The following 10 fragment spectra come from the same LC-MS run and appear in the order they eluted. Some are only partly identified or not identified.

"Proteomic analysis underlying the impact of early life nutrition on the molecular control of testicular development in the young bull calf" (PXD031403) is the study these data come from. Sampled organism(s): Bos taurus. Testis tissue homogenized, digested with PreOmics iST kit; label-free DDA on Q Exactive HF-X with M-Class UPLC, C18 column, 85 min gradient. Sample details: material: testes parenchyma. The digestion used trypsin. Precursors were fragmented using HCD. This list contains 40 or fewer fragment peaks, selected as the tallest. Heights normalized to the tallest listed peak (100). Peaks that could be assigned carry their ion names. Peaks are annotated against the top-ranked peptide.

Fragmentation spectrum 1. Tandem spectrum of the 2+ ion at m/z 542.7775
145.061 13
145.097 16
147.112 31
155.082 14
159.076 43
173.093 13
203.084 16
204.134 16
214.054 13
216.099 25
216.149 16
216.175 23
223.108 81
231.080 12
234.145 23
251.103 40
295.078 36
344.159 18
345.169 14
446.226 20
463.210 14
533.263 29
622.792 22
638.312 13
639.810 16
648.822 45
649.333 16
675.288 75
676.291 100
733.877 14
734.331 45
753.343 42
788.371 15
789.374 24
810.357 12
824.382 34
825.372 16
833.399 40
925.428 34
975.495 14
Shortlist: not identified

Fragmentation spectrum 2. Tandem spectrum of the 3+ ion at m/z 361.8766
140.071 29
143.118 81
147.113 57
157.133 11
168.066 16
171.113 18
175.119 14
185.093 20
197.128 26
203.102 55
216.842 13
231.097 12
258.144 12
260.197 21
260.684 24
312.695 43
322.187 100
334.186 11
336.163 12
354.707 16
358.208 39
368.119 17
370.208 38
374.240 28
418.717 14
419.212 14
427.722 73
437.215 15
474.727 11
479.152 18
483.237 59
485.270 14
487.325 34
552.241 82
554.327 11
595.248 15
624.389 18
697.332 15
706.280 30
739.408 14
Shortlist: no peptide assigned

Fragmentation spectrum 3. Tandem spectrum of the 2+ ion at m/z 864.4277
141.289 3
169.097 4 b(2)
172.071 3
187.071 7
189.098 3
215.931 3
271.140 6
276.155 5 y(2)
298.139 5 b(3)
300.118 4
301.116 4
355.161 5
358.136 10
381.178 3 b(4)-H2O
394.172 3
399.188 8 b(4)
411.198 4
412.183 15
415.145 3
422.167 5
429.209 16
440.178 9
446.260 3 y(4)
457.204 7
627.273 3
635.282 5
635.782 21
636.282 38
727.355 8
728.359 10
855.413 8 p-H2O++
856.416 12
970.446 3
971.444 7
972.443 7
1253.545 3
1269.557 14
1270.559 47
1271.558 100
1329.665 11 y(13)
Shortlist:
#1 PAETPAANSDQTVAVKE (prob. 0.80)
#2 another sequence or form (prob. 0.20)

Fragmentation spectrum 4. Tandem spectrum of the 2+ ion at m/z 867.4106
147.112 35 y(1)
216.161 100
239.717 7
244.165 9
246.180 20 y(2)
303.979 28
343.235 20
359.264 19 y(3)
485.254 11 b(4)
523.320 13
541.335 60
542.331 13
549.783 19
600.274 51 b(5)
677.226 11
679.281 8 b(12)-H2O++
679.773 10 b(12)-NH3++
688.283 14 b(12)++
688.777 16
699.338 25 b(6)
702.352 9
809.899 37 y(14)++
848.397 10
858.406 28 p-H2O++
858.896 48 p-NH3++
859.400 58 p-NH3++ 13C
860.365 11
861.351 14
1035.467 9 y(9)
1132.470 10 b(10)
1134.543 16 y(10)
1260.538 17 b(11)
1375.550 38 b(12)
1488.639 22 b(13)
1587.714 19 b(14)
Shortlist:
#1 DRVNDVC[Carbamidomethyl]TN[Deamidated]GQDLVK (prob. 0.85)
#2 another sequence or form (prob. 0.15)
Chemical formula: C69H116N22O28S
Mass error: +0.9 ppm
Intensity explained: 59%
Cleavages seen: 9 of 14
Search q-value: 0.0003

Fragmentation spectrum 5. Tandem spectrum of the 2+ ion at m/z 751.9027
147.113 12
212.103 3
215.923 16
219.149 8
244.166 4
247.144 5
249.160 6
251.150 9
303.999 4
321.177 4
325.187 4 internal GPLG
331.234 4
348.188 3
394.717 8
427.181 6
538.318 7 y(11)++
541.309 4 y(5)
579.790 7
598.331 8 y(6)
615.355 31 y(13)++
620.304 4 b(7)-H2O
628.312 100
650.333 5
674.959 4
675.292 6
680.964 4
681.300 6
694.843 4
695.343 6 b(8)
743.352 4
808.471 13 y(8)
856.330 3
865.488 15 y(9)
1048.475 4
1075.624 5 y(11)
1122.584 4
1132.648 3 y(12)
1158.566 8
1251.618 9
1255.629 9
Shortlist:
#1 EGSPGPLGPIGPP[Oxidation]GVR (prob. 0.35)
#2 another sequence or form (prob. 0.65)

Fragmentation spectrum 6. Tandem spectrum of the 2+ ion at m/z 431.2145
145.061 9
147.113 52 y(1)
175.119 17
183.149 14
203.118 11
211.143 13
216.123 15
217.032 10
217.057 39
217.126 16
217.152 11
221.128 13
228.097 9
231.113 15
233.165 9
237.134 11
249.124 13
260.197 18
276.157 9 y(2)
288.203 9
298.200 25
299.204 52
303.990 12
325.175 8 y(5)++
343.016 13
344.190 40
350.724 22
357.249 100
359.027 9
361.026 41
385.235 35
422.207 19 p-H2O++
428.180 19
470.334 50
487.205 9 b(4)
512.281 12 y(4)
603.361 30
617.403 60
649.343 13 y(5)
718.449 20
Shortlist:
#1 PDHHVEK (prob. 0.70)
#2 another sequence or form (prob. 0.30)

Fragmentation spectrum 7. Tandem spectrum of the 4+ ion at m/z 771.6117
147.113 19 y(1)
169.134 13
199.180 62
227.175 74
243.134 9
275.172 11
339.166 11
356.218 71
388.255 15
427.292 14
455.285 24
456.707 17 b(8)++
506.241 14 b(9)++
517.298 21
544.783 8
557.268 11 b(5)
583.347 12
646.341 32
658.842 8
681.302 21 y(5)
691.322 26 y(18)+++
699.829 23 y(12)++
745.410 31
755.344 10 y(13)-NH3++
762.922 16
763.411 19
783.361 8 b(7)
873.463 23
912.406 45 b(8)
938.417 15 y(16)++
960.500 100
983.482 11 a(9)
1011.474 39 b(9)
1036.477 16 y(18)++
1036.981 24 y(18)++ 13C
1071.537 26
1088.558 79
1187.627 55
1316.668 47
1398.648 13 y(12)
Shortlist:
#1 SRPSEPEEVPVSFDQPPEGSHLPC[Carbamidomethyl]YNK as its M+1 isotope (prob. 0.90)
Chemical formula: C134H200N36O46S
Intensity explained: 28%
Cleavages seen: 8 of 26
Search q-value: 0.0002

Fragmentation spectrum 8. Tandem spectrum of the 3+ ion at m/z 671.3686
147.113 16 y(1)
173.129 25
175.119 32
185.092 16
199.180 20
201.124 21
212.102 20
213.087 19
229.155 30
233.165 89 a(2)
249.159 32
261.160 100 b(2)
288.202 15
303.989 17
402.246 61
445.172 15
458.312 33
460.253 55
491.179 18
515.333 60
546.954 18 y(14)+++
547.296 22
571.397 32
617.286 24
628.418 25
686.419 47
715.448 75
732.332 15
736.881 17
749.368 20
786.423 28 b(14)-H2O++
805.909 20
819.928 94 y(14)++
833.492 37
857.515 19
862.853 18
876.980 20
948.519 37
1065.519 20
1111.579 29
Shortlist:
#1 FLIPNASQAESK[Carbamidomethyl]VFYLK (prob. 0.35)
#2 another sequence or form (prob. 0.65)

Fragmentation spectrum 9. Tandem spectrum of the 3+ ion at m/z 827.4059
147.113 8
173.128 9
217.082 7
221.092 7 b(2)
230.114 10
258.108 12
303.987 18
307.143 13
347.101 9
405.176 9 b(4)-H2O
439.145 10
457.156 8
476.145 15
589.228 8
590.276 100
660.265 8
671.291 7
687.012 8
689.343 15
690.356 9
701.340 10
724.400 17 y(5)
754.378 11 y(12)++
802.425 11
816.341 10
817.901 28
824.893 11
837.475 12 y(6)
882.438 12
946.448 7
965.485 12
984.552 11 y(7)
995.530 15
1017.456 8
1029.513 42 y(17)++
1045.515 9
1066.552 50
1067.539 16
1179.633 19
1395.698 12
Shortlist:
#1 YGTTPPQLDADSSYFLYSK[Carboxymethyl]LR (prob. 0.35)
#2 another sequence or form (prob. 0.65)

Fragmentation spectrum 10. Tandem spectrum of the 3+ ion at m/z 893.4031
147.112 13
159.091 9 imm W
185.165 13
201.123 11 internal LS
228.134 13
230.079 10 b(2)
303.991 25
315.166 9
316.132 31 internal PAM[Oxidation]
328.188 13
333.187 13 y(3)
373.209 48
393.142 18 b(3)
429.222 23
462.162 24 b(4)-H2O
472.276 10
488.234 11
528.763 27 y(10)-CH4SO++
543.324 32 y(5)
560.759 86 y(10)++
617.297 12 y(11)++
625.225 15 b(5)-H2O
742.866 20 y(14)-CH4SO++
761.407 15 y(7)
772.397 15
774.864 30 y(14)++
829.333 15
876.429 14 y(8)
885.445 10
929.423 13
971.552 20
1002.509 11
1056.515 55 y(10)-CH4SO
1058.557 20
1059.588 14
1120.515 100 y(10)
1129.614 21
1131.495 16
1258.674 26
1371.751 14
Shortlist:
#1 NDYSYWLSTPAM[Oxidation]IPM[Oxidation]DM[Oxidation]APITGR (prob. 0.20)
#2 NDYSYWLSTP[Oxidation]AMIPM[Oxidation]DM[Oxidation]APITGR (prob. 0.10)
#3 NDYSYWLSTPAM[Oxidation]IP[Oxidation]MDM[Oxidation]APITGR (prob. 0.05)
#4 another sequence or form (prob. 0.65)
Positional isomers that this scan does not fully resolve.